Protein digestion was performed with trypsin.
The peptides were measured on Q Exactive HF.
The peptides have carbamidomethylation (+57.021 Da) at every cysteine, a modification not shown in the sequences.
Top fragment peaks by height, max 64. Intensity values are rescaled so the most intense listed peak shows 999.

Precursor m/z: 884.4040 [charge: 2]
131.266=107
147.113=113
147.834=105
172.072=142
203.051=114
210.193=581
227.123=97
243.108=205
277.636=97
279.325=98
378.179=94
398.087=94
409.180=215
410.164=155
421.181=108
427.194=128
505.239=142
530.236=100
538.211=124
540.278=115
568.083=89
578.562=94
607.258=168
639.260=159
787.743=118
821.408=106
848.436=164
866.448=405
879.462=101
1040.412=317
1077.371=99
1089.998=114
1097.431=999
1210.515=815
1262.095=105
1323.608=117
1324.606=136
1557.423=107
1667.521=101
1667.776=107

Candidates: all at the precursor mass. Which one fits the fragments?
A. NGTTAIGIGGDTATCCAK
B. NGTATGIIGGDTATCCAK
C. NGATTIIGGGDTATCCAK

C; NGATTIIGGGDTATCCAK. The counts of b and y ions that match are 8 for A, 7 for B and 10 for C.

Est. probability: 99%
Assignments:
y1: 147.113
y3: 378.179
y4: 538.211
y5: 639.260
y10: 1040.412
y11: 1097.431
y12: 1210.515
y13: 1323.608
b2: 172.072
b3: 243.108
b5-18: 427.194
b6-18: 540.278
y13 isotope: 1324.606